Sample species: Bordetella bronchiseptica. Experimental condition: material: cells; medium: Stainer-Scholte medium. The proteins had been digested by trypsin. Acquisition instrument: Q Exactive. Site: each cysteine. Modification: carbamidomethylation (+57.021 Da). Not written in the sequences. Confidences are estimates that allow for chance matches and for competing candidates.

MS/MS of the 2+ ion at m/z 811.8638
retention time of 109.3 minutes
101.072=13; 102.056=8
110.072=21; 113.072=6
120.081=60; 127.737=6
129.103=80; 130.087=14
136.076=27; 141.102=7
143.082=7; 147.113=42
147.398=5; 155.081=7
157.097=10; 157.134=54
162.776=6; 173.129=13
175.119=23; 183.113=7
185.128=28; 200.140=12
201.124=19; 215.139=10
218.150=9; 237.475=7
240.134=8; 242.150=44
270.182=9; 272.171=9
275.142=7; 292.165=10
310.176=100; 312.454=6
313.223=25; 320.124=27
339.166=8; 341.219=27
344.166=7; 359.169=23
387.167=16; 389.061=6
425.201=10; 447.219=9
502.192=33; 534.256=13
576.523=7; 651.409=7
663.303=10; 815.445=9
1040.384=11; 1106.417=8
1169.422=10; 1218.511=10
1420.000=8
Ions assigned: 147.113: y1+, 218.150: y2+, 447.219: y5+, 534.256: y6+, 1040.384: y10+, 1169.422: y11+, 185.128: b2+, 242.150: b3+, 341.219: b4+, 129.103: y1-H2O+, 130.087: y1-NH3+, 200.140: y2-H2O+, 201.124: y2-NH3+, 1218.511: y12-CH4SO+, 157.134: a2+, 313.223: a4+, 270.182: internal-IGV, 102.056: imm(E)
Peptide candidates: {"AIGVLEM[Oxidation]DDESGGDAK": "firm, 99%"}
PTMs: oxidation on M7; Monoisotopic mass: 1621.7141 Da; Precursor mass error: -0.7 ppm; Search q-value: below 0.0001; Protein match: Inorganic pyrophosphatase (ppa, A0ABR4RBX6); Species: Bordetella bronchiseptica; Observed mass: 1621.713 Da